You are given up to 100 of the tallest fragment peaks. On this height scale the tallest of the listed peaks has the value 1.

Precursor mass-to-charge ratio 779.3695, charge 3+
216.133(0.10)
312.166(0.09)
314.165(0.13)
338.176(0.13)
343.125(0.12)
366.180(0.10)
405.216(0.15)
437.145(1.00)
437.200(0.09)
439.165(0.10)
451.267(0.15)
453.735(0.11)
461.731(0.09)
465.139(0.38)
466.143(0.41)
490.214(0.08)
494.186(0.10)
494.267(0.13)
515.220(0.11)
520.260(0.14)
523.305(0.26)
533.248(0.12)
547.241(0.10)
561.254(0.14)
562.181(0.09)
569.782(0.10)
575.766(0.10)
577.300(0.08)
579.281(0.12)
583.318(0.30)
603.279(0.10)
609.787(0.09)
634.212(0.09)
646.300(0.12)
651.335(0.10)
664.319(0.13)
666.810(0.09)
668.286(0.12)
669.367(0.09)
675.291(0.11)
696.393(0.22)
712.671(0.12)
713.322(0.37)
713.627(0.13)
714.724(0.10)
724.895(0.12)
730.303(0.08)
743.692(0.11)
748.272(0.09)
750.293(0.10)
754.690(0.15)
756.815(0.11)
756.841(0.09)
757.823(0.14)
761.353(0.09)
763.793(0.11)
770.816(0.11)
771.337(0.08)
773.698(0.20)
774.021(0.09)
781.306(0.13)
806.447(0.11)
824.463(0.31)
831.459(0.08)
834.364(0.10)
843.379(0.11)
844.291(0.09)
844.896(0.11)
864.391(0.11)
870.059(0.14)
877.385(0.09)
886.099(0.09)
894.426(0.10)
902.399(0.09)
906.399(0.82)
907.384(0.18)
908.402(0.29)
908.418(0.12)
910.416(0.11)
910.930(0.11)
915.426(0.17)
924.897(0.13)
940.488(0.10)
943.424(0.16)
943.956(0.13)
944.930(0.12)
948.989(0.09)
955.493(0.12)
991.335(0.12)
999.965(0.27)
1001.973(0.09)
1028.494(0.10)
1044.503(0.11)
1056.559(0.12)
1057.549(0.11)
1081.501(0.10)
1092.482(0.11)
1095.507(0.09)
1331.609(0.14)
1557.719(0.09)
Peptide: SIHLAEQPEDC[Carbamidomethyl]TMQLADHIK - 99%
Elemental formula: C98H158N28O34S2 | Calculated mass: 2335.0937 Da | Error: -3.0 ppm | Cleavages seen: 11 of 19 | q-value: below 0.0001 | Protein match: Dynactin subunit 1 (DCTN1, Q14203) | Location: 732-751 | Species: Homo sapiens | Observed mass: 2335.087 Da | Cleavage: one end was not made by the enzyme | Residues whose order the peaks leave open: S1-H3, A5-E6, P8-E9, D10-C11, A16-I19
Ions assigned: 824.463 [y7+], 583.318 [y5+], 999.965 [y17++], 696.393 [y6+], 773.698 [parent-NH3+++], 943.424 [y16++], 451.267 [b4+], 520.260 [y9-NH3++], 1331.609 [y11+], 338.176 [b3+], 494.267 [y4-H2O+], 955.493 [y8+], 1056.559 [y9+], 806.447 [y7-H2O+], 756.815 [b13++], 843.379 [y14++], 834.364 [y14-H2O++], 651.335 [b6+], 1557.719 [y13+], 877.385 [b15++], 1095.507 [b19++]

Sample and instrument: Organism(s): Homo sapiens. Recorded for this sample: material: esophagogastric junction tissue. The peptides come from proteins digested with trypsin. MS/MS acquired on autoflex.